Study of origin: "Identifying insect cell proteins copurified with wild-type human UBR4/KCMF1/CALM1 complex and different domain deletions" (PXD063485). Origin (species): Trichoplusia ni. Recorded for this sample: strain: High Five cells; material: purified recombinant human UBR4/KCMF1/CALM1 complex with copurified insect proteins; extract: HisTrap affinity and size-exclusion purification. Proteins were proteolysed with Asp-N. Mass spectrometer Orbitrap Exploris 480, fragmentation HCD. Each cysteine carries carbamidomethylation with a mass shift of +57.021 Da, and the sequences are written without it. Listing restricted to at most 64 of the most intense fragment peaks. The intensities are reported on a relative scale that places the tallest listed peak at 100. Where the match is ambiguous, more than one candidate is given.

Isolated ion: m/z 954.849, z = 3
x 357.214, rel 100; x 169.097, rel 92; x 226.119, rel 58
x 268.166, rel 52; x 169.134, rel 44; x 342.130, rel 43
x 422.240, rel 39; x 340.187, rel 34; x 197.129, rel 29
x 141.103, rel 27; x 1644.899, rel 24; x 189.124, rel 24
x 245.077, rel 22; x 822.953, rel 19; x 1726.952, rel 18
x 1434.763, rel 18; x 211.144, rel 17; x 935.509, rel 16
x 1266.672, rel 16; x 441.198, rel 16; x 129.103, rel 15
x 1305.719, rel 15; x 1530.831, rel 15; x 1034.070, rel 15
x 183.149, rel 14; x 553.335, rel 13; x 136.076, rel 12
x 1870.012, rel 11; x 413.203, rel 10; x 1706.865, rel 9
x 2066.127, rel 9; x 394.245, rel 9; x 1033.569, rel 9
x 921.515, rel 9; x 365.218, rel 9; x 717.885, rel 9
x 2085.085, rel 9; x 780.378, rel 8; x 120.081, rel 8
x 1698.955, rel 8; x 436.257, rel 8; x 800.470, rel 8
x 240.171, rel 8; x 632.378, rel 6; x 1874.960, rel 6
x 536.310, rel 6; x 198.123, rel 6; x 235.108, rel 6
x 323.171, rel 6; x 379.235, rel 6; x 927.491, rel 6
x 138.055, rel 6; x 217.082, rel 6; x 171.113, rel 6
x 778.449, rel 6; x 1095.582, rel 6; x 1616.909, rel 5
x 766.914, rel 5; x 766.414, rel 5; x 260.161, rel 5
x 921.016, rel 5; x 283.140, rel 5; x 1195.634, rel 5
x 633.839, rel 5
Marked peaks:
y2-18 171.113
y2 189.124
a2 217.082
b2 245.077
y3 260.161
internal-VPA 268.166
internal-PQP 323.171
internal-PLE 340.187
b3 342.130
y4 357.214
internal-PVPA 365.218
internal-PAPL 379.235
a4 413.203
internal-PQPV 422.240
internal-PLPQ 436.257
b4 441.198
internal-PVPLE 536.310
y6 553.335
internal-PLPQPV 632.378
y8 778.449
b7 780.378
y21-17^2 1033.569
y21-17^2 iso1 1034.070
b16 1706.865
b18 1874.960
y21-17 2066.127
b20 2085.085
ID: DEPVPLEPTSDVRSLAPAPLPQPVPAVA
Estimated probability: 90%
Mods: none
Formula: C129H208N32O41
Bond coverage: 11 of 27
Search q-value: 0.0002
Neutral mass: 2861.525 Da